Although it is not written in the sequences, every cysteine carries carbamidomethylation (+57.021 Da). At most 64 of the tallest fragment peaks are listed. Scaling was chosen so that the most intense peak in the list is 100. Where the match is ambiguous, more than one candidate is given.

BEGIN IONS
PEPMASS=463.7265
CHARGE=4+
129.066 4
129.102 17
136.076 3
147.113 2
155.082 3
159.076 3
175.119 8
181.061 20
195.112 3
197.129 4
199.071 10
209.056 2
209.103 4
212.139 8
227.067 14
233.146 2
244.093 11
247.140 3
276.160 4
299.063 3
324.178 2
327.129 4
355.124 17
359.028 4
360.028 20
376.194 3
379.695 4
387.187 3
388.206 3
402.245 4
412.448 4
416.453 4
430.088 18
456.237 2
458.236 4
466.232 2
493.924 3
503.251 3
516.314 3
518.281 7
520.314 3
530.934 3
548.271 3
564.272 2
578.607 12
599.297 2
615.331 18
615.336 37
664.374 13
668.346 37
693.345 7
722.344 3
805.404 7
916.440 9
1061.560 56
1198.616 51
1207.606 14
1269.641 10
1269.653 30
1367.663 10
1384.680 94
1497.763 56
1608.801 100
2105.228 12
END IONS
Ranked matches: {"(-17.03)-QDQLDAHKQHHEQVR": "confident"}
Mods: cyclisation to pyroglutamate on the N-terminus; Theoretical neutral mass: 1850.8772 Da; Mass error: -0.2 ppm; Matched intensity: 63%; Bond coverage: 10 of 14; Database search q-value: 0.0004; Protein: Uncharacterized protein (NEMVEDRAFT_v1g243880, A7SA31); Protein positions: 275-289; Species: Nematostella vectensis; Measured neutral mass: 1850.877 Da; Residues whose order the peaks leave open: Q1-D2, K8-Q9, H11-E12, Q13-V14
Ions assigned: y1 = 175.119, a2 = 199.071, b2-H2O = 209.056, int(AH) = 209.103, b2 = 227.067, int(DQ) = 244.093, a3 = 327.129, b3 = 355.124, y3 = 402.245, y5 = 668.346, y6 = 805.404, y7-NH3 = 916.440, y8 = 1061.560, y9 = 1198.616, y10 = 1269.653, y11-NH3 = 1367.663, y11 = 1384.680, y12 = 1497.763, y13-NH3 = 1608.801

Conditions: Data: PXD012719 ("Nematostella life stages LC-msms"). Sample species: Nematostella vectensis. Enzymatic digestion was performed using trypsin. The instrument used was Q Exactive. Fragments with a clear isotope pattern were recalculated as singly charged ions.